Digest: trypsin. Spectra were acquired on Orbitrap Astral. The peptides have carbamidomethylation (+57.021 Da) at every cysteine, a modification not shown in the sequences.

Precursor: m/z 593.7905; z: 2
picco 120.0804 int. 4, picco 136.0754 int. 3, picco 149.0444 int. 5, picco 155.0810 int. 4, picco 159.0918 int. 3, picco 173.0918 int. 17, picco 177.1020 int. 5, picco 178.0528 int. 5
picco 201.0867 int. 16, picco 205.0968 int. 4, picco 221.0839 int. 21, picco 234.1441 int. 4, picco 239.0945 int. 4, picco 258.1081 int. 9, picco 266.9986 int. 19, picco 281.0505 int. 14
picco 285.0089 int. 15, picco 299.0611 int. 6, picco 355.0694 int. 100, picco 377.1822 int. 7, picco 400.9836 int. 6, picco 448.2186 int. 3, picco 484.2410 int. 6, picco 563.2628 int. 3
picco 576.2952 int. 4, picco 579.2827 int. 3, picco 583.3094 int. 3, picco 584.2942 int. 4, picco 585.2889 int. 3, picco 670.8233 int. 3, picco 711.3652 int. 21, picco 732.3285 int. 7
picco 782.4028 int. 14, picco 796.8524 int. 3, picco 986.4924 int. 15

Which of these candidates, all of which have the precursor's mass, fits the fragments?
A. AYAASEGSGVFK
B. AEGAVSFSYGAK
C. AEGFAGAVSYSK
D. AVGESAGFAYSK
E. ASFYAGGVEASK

Option C.

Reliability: 0.99
Interpreted peaks: 711.3652 is y7, 173.0918 is a2, 201.0867 is b2, 986.4924 is y10, 782.4028 is y8, 258.1081 is b3, 484.2410 is y4, 120.0804 is immonium F, 234.1441 is y2, 136.0754 is immonium Y, 583.3094 is y5